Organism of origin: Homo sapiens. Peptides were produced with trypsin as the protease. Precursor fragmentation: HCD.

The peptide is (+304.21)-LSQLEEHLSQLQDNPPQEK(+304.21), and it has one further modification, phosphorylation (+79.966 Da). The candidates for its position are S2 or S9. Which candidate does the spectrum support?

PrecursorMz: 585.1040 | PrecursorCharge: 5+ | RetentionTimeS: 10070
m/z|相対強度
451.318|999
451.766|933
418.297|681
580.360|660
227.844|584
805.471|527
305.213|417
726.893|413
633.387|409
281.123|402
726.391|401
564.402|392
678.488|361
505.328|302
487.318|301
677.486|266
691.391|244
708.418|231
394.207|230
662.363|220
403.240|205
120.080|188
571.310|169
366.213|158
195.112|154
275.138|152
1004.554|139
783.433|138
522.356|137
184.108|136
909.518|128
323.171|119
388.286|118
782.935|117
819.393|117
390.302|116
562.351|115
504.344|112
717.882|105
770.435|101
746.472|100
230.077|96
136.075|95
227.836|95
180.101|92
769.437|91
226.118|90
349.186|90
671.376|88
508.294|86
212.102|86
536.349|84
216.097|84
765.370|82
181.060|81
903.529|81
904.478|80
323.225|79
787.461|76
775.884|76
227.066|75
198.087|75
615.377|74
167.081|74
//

Localization to S9 is in line with b2 at 505.328, b7²⁺ at 571.310 and b3 at 633.387; localization to S2 is not. Modification site S9, peptide (+304.21)-LSQLEEHLS(+79.97)QLQDNPPQEK(+304.21).

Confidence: very strong
Marked peaks: 451.318: y1; 580.360: y2; 708.418: y3; 805.471: y4; 403.240: y4²⁺; 451.766: y5²⁺; 418.297: b1; 505.328: b2; 633.387: b3; 746.472: b4; 1004.554: b6; 571.310: b7²⁺; 562.351: y2-H2O; 691.391: y3-NH3; 787.461: y4-H2O; 487.318: b2-H2O; 615.377: b3-H2O; 662.363: b9-H3PO4²⁺; 726.391: b10-H3PO4²⁺; 782.935: b11-H3PO4²⁺; 904.478: b13-H3PO4²⁺; 390.302: a1; 184.108: int(NP-CO); 195.112: int(PP); 198.087: int(SQ-H2O); 212.102: int(NP); 216.097: int(SQ); 226.118: int(PQ); 230.077: int(DN); 323.171: int(PPQ); 305.213: cleaved tag; 726.893: b10-H3PO4²⁺ 13C; 783.433: b11-H3PO4²⁺ 13C